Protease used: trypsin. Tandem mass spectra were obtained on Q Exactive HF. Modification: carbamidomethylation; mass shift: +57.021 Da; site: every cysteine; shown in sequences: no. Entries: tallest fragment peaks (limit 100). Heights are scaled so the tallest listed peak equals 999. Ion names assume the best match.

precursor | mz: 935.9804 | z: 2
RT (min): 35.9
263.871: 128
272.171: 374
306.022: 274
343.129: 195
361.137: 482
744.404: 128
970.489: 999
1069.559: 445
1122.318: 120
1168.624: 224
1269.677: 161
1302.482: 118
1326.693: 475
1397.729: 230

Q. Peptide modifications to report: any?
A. None.

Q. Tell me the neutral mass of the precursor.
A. Neutral mass: 1869.946 Da; formula: (m/z − 1.00728) × 2.

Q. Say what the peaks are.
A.
272.171  y2 +PR
744.404  y6
970.489  y8 +PE
1069.559  y9 +V
1168.624  y10 +V
1269.677  y11 +T
1326.693  y12 +G
1397.729  y13 +A
361.137  b4

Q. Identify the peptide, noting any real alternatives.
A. STGDIAGTVVPETNKEPR [99%]

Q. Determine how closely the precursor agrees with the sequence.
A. The computed m/z is 935.9789; the error is therefore +1.6 ppm.

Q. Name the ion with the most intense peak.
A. What appears at m/z 970.489 is y8, namely the last 8 residues (PETNKEPR), charge 1+.